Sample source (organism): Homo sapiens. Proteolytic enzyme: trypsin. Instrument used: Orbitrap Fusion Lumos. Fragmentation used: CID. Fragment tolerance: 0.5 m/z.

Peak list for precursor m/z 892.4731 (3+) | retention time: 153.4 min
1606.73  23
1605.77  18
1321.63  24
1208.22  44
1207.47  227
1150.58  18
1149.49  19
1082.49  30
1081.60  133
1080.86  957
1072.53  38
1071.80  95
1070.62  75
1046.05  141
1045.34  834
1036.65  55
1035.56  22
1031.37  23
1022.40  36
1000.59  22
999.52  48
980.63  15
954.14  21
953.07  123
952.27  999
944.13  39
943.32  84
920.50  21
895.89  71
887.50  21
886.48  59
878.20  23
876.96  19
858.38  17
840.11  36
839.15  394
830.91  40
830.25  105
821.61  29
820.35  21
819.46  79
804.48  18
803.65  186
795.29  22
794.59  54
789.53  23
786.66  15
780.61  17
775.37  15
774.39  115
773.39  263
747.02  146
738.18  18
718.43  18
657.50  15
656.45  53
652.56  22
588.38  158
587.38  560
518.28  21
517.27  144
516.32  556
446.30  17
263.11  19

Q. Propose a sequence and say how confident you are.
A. (+229.16)-DTPLYTDNTANGIALLWAPRPF - 99%

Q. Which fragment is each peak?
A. y(2) (263.11), b(2) (446.30), y(4) (516.32), y(4) isotope (517.27), y(5) (587.38), y(5) isotope (588.38), b(4) (656.45), b(4) isotope (657.50), b(12)^2+ (747.02), y(6) (773.39), y(6) isotope (774.39), b(13)-H2O^2+ (794.59), b(13)^2+ (803.65), b(5) (819.46), b(5) isotope (820.35), b(14)-H2O^2+ (830.25), b(14)^2+ (839.15), b(6) (920.50), b(16)-H2O^2+ (943.32), b(16)^2+ (952.27), y(8) (999.52), y(8) isotope (1000.59), b(7) (1035.56), b(17)^2+ (1045.34), y(9) (1070.62), b(18)-H2O^2+ (1071.80), b(18)^2+ (1080.86), b(20)^2+ (1207.47), b(10) (1321.63), b(13) (1605.77), b(13) isotope (1606.73)

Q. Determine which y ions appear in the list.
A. y2, y4, y5, y6, y8 and y9.

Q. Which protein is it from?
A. Pre-mRNA-processing-splicing factor 8 (PRPF8, Q6P2Q9), residues 390 to 411.